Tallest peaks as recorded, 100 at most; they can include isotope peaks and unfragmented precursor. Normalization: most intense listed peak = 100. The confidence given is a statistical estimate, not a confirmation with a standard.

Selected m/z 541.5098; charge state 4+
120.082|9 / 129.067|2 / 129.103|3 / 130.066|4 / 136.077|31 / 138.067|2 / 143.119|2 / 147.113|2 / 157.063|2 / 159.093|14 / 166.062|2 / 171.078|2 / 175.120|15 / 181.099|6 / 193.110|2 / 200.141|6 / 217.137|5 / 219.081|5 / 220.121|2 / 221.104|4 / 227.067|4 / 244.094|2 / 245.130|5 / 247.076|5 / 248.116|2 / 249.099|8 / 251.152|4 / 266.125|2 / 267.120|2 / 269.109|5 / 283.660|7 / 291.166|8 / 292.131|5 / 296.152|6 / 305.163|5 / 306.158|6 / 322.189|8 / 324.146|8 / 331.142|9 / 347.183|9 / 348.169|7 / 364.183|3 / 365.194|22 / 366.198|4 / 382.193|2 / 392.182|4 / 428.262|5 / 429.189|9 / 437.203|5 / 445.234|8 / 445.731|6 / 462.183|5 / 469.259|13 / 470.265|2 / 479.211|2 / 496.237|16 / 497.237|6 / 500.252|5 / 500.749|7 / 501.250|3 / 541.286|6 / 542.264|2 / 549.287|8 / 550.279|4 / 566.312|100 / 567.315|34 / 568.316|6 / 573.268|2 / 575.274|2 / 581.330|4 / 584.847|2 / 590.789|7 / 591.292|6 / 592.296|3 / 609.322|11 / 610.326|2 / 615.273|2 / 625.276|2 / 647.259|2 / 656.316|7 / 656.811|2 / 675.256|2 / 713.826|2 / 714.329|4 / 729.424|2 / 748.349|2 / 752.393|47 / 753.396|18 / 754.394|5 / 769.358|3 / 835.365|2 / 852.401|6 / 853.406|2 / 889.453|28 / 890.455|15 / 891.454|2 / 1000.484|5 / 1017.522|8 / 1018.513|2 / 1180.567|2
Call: NLHMLQDMYQHWPFFR
Certainty: 99%
Close rivals: none
Theoretical neutral mass: 2161.9979 Da
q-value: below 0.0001
Peak annotations: 120.082 (immonium F), 136.077 (immonium Y), 159.093 (immonium W), 175.120 (y1), 200.141 (a2), 217.137 (int. PF-CO), 219.081 (int. DM-CO), 244.094 (int. QD), 245.130 (int. PF), 247.076 (int. DM), 251.152 (int. LH), 266.125 (int. QH), 269.109 (int. HM), 283.660 (y4²⁺), 292.131 (int. YQ), 296.152 (int. HW-CO), 305.163 (b5²⁺), 322.189 (y2), 324.146 (int. HW), 347.183 (b3-H2O), 348.169 (b3-NH3), 365.194 (b3), 366.198 (b3+i), 382.193 (int. LHM), 429.189 (int. YQH), 445.234 (y6²⁺), 469.259 (y3), 470.265 (y3+i), 479.211 (b4-NH3), 496.237 (b4), 497.237 (b4+i), 500.749 (y7-NH3²⁺), 501.250 (y7-NH3²⁺+i), 549.287 (y4-NH3), 566.312 (y4), 567.315 (y4+i), 568.316 (y4+2i), 581.330 (a5), 590.789 (y8²⁺), 591.292 (y8²⁺+i), 609.322 (b5), 610.326 (b5+i), 615.273 (int. YQHW), 656.316 (y9²⁺), 713.826 (y10²⁺), 752.393 (y5), 753.396 (y5+i), 754.394 (y5+2i), 852.401 (b7), 853.406 (b7+i), 889.453 (y6), 890.455 (y6+i), 891.454 (y6+2i), 1000.484 (y7-NH3), 1180.567 (y8)

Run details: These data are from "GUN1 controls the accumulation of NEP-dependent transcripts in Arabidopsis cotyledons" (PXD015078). Organism: Arabidopsis thaliana. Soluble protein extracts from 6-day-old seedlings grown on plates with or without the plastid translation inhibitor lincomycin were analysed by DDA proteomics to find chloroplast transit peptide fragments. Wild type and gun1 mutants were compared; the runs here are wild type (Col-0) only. Sample conditions: strain: Col-0; genotype: wild type; material: seedlings (cotyledons); treatment: lincomycin; time: 6 days after sowing; extract: soluble protein fraction. The digesting enzyme was trypsin. Spectrometer: Q Exactive.